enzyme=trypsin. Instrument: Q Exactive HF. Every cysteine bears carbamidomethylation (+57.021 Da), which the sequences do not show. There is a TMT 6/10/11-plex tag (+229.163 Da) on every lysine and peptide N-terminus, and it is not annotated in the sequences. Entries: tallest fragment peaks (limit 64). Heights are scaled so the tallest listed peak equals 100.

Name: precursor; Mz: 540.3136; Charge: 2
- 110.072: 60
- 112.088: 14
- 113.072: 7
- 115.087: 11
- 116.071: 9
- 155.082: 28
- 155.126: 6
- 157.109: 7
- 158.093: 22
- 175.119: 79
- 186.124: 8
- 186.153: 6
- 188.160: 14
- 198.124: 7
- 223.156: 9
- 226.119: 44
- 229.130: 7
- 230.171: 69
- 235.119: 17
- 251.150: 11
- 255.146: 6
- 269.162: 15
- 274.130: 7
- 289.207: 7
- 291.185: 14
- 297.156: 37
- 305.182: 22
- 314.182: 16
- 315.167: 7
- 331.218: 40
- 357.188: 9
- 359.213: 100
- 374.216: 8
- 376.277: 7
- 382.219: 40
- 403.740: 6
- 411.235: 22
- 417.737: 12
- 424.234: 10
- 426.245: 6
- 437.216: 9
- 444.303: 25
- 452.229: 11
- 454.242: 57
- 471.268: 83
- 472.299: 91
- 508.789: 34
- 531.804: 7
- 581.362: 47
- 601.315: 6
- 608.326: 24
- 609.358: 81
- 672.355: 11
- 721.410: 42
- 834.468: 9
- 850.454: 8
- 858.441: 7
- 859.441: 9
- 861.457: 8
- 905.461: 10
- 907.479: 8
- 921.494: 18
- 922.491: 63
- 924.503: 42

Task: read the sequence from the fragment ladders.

The precursor appears at m/z 540.3136 with charge 2+; its neutral mass is 1078.613 Da.

y ions: C-terminus first, starting mass water plus a proton (19.018):
y1 175.119: +156.101 = R
y? 374.216: +199.097 = possibly A + Q
y? 471.268: +97.052 = P
y? 608.326: +137.058 = H
y? 721.410: +113.084 = L/I
Step from the last y ion to MH+: 358.21 = E with the terminal +229.16

Starting from a proton (1.007), the b series reads from the N-terminus:
b1 359.213: +358.206 = E with the terminal +229.16
b2 472.299: +113.086 = L/I
b3 609.358: +137.059 = H
b? 834.468: +225.110 = possibly P + Q
Last b ion to whole peptide (MH+, less water): 227.14 = possibly A + R, or L/I + N, or Q + V

b 834.468 plus y 374.216 differs from the neutral mass plus two protons by 128.06 = possibly Q, or A + G
b 834.468 plus y 175.119 differs from the neutral mass plus two protons by 71.04 = A

Together the steps give ELHP<128.06>AR, with each open stretch written as its mass. I and L are not distinguished.

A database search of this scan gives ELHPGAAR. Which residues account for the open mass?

The gap of 128.06 is GA, calculated 128.059.
Calculated mass 1078.609 Da; observed 1078.613 Da.

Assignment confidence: almost certain, 99%
Fragment matches:
ion	m/z
b1+	359.213
b2+	472.299
y5+	471.268
b3+	609.358
y1+	175.119
whole tag	230.171
imm(H)	110.072
y5-NH3+	454.242
a3+	581.362
PGA internal	226.119
y7+	721.410
b5++	382.219
a1+	331.218
PGAA internal	297.156
PG internal	155.082
a2+	444.303
y6+	608.326
y1-NH3+	158.093
HP internal	235.119
imm(R-NH3)	112.088
b6++	417.737
LH internal	251.150
LH-CO internal	223.156
y4-NH3+	357.188
b6+	834.468
y4+	374.216
y2-NH3+	229.130
y1-H2O+	157.109
prec-NH3++	531.804